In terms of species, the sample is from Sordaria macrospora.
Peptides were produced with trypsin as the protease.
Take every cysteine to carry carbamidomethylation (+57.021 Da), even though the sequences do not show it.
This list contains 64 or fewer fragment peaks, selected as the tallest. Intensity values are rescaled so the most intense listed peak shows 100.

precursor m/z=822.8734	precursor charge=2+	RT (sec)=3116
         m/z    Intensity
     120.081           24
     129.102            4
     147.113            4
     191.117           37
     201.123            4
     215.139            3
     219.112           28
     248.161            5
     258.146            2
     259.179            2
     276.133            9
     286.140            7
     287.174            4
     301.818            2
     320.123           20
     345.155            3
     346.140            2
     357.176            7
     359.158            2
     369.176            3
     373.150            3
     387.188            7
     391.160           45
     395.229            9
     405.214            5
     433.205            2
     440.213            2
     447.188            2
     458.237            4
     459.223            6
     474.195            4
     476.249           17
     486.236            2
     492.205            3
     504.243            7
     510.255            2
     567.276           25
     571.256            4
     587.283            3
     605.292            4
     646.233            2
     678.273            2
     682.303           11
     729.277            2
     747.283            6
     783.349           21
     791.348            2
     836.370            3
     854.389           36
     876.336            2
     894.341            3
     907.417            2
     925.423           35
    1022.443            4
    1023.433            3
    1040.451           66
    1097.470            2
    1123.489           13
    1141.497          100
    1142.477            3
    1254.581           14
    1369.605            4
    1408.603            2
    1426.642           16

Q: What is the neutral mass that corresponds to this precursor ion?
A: 1643.732 Da, i.e. (m/z − 1.00728) × 2.

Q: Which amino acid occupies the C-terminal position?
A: K, lysine.

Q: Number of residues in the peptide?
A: The peptide has 16 residues.

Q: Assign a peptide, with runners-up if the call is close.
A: AFGDITN(deam)AATDGDFTK [almost certain, 99%]

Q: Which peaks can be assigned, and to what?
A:
mz,ion
120.081,immonium F
129.102,y_1-18
147.113,y_1
191.117,a_2
215.139,internal IT
219.112,b_2
248.161,y_2
276.133,b_3
286.140,internal GDI
320.123,internal FGD
359.158,internal TN(deam)AA
373.150,b_4-18
387.188,internal GDIT
391.160,b_4
395.229,y_3
433.205,internal FGDI
476.249,a_5
486.236,b_5-18
504.243,b_5
510.255,y_4
567.276,y_5
571.256,y_11^2
587.283,b_6-18
605.292,b_6
682.303,y_6
783.349,y_7
791.348,b_8
836.370,y_8-18
854.389,y_8
907.417,y_9-18
925.423,y_9
1022.443,y_10-18
1023.433,y_10-17
1040.451,y_10
1123.489,y_11-18
1141.497,y_11
1254.581,y_12
1369.605,y_13
1426.642,y_14

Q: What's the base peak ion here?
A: m/z 1141.497 is due to y_11, that is, the last 11 residues (TNAATDGDFTK), charge 1+.